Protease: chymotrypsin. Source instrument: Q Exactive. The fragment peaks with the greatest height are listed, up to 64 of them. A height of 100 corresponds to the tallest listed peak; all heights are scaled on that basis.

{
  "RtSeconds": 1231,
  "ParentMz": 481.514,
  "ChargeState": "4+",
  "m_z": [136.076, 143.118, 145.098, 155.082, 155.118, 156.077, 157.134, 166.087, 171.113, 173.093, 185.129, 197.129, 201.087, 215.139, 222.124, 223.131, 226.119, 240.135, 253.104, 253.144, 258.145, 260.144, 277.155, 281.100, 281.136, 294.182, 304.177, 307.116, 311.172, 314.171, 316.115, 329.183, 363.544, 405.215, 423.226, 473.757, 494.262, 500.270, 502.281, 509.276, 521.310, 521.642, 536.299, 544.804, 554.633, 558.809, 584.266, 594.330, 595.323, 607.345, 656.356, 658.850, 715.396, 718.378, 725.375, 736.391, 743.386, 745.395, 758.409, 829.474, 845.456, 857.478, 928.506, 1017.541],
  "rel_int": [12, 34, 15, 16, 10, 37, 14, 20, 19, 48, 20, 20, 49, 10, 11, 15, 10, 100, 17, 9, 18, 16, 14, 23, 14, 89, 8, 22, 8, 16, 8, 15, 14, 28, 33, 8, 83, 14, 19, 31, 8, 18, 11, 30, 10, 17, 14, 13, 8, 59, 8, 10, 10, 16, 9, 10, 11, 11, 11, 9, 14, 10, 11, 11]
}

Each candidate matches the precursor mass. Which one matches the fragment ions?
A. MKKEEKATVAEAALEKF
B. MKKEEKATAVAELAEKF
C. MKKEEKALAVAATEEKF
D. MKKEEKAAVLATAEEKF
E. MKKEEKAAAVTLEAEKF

Best fit: B

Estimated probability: 0.99
Annotation:
- 294.182: y2
- 494.262: y4
- 607.345: y5
- 423.226: y3
- 509.276: b9++
- 405.215: y3-H2O
- 166.087: y1
- 558.809: b10++
- 260.144: b2
- 314.171: AEL internal
- 718.378: y6-H2O
- 329.183: EKA internal
- 277.155: y2-NH3
- 845.456: b7
- 500.270: b9-H2O++
- 594.330: b11++
- 1017.541: b9
- 736.391: y6
- 715.396: b13++
- 658.850: b12++
- 311.172: EKA-H2O internal
- 473.757: b8++
- 304.177: y5++